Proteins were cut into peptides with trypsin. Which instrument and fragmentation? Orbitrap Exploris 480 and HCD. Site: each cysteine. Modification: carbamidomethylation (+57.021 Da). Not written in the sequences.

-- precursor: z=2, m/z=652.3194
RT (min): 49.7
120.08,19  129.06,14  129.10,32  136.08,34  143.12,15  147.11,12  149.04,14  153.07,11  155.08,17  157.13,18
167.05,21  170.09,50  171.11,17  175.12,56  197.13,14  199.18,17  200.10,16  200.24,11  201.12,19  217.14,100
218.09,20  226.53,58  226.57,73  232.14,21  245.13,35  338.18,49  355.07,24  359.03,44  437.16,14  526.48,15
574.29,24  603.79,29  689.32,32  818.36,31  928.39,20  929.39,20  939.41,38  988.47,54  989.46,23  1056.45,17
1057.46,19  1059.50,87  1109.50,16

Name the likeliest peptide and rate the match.
MLAGLEDVNEGR (near certain)

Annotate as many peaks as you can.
{"a2": 217.14, "y10": 1059.50, "y1": 175.12, "y9": 988.47, "b2": 245.13, "y6": 689.32, "y7": 818.36, "y5": 574.29, "y2": 232.14}

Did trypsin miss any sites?
None were missed.

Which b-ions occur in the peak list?
b2.

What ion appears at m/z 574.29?
The m/z 574.29 peak is y5, meaning the last 5 residues (VNEGR), charge 1+.

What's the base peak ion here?
m/z 217.14 is assigned as a2, that is, the first 2 residues (ML), charge 1+, minus CO.